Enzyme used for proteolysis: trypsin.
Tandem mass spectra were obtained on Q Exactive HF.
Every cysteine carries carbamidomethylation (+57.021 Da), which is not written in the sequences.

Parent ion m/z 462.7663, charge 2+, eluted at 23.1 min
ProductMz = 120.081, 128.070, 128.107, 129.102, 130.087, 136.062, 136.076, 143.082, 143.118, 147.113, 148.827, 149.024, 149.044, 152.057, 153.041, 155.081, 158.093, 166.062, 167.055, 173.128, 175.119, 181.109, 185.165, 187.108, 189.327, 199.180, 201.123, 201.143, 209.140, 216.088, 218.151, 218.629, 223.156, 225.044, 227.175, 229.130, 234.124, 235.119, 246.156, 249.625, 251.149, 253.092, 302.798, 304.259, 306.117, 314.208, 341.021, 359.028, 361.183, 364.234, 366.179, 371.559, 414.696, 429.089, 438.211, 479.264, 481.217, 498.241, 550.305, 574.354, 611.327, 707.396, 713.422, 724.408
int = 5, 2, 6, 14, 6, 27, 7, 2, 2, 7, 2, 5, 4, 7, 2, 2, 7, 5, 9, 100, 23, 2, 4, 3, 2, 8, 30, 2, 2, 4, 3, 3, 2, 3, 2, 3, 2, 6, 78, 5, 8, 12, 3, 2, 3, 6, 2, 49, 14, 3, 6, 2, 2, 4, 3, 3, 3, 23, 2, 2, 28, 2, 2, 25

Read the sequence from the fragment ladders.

The neutral mass calculated from the precursor m/z 462.7663 and charge 2+ is 923.518 Da.

For the y series, read from the C-terminus and start from water plus a proton (19.018):
y1 175.119: +156.101 = R
y2 246.156: +71.037 = A
y3 361.183: +115.027 = D
y4 498.241: +137.058 = H
y5 611.327: +113.086 = L/I
y6 724.408: +113.081 = L/I
Taking the last y ion from MH+ leaves 200.12 = a gap consistent with L/I + S, or T + V

The b-ion series, read from the N-terminus, with a start of 1.007 (one proton):
b2 201.123: +200.116 = a gap consistent with L/I + S, or T + V
b3 314.208: +113.085 = L/I

The steps fix [200.116]LLHDAR, where a mass stands for residues that they leave open. I and L are not distinguished.

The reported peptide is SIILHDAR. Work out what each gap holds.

- SI: calculated 200.116, observed 200.116
Peptide mass: 923.519 Da (calculated).

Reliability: 99%
Peak identities:
158.093  y1-NH3
173.128  a2
175.119  y1
199.180  int(II-CO)
201.123  b2
223.156  int(LH-CO)
227.175  int(II)
229.130  y2-NH3
246.156  y2
249.625  y4 2+
251.149  int(LH)
253.092  int(HD)
314.208  b3
361.183  y3
364.234  int(ILH)
366.179  int(LHD)
479.264  int(ILHD)
481.217  y4-NH3
498.241  y4
611.327  y5
724.408  y6